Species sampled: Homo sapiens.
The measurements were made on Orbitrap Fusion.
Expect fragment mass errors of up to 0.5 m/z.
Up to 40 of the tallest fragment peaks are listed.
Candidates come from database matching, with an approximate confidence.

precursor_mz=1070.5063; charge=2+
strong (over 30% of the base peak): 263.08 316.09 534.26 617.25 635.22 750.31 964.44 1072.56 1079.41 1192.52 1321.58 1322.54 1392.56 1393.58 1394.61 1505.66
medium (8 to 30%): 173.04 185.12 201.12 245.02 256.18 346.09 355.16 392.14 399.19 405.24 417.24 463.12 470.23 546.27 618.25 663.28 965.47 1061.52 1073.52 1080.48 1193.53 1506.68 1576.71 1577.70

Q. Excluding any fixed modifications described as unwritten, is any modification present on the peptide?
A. Yes. On the peptide: a heavy SILAC label on K19.

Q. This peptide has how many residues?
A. Number of residues: 19.

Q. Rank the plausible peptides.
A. TAFDEAIAELDTLSEESYK[Label:13C(6)15N(2)]
Estimated probability: 99%

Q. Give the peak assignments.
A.
405.24 → y(3) +SYK[Label:13C(6)15N(2)]
534.26 → y(4) +E
663.28 → y(5) +E
750.31 → y(6) +S
964.44 → y(8) +TL
1079.41 → y(9) +D
1192.52 → y(10) +L
1321.58 → y(11) +E
1392.56 → y(12) +A
1505.66 → y(13) +I
1576.71 → y(14) +A
173.04 → b(2) +TA
635.22 → b(6)
417.24 → b(4)-H2O
546.27 → b(5)-H2O
617.25 → b(6)-H2O
965.47 → y(8) M+1
1080.48 → y(9) M+1
1193.53 → y(10) M+1
1322.54 → y(11) M+1
1393.58 → y(12) M+1
1506.68 → y(13) M+1

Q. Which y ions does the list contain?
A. y3, y4, y5, y6, y8, y9, y10, y11, y12, y13 and y14.

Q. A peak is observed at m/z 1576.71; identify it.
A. The peak at m/z 1576.71 comes from y(14), that is, the last 14 residues (AIAELDTLSEESYK), charge 1+.

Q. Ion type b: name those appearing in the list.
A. b2 and b6.